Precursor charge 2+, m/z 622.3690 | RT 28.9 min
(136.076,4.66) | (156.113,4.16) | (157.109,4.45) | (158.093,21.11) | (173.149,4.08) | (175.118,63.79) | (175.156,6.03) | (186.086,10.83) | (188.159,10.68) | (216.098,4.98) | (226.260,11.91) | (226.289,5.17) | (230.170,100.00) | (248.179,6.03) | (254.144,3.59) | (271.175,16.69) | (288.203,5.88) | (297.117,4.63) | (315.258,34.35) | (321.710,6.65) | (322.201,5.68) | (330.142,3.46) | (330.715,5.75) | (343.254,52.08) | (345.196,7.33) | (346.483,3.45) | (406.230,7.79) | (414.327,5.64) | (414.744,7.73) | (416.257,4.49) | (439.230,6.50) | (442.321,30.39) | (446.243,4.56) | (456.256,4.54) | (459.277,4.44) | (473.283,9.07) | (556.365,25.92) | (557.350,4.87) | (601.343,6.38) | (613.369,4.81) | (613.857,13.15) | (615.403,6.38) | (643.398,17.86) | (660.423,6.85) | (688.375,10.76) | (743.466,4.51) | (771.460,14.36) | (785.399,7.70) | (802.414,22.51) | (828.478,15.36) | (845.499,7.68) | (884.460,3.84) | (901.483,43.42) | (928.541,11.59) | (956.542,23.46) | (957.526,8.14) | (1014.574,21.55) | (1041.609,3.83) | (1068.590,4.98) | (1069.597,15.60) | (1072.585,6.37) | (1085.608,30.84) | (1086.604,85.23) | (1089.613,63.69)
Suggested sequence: (+229.16)-LVNSQGQLR (prob. 0.99)
PTMs: a TMT 6/10/11-plex tag on the N-terminus
Elemental formula: C50[13C]4H95N16[15N]O16
Precursor error: -1.0 ppm
Intensity explained: 61%
Cleavages seen: 8 of 8
Peak annotations:
ion	m/z
y1	175.118
y2	288.203
y3	416.257
y4	473.283
y5	601.343
y6	688.375
y7	802.414
y8	901.483
b1	343.254
b2	442.321
b3	556.365
b4	643.398
b5	771.460
b6	828.478
b7	956.542
y1-18	157.109
y1-17	158.093
y2-17	271.175
y4-17	456.256
y7-17	785.399
y8-17	884.460
a1	315.258
a2	414.327
a4	615.403
a5	743.466
a7	928.541
precursor-18^2	613.369
precursor-17^2	613.857
QG internal	186.086
SQ internal	216.098
NSQ internal	330.142
cleaved tag	230.170

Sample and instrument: Sample organism: Homo sapiens. Sample details: strain: SaOS-2; material: osteosarcoma cells; tmt mix: MST4 overexpression and empty vector control, three replicates each. Proteolysis was carried out with trypsin. Data were collected with HCD fragmentation on Orbitrap Fusion.